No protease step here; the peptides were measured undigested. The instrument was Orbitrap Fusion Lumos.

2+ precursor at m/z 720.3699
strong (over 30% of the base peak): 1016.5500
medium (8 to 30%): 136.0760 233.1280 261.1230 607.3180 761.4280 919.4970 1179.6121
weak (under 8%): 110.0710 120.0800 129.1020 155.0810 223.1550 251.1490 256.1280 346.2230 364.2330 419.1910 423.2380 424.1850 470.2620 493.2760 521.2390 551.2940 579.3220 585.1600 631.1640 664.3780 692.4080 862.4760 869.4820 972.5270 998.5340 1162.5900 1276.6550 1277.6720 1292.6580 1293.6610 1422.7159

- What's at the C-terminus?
  Phenylalanine [F].

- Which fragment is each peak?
  y4 at 551.2940 | y5 +I at 664.3780 | y6 +P at 761.4280 | y7 +T at 862.4760 | y8 +G at 919.4970 | y9 +P at 1016.5500 | y10 +Y at 1179.6121 | y11 +P at 1276.6550 | b2 +YP at 261.1230 | b3 +Y at 424.1850 | b4 +P at 521.2390 | y9-H2O at 998.5340 | y10-NH3 at 1162.5900 | a2 at 233.1280 | internal PG at 155.0810 | internal PGT at 256.1280 | internal YPGT at 419.1910 | imm F at 120.0800 | imm Y at 136.0760

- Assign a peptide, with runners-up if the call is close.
  YPYPGTPITQRF
Posterior probability: 99%

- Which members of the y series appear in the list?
  y4, y5, y6, y7, y8, y9, y10 and y11.

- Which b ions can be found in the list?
  b2, b3 and b4.

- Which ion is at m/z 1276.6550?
  Peak m/z 1276.6550 -> y11: the last 11 residues (PYPGTPITQRF), charge 1+.

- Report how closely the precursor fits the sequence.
  Since the calculated m/z is 720.3695, the error works out to +0.5 ppm.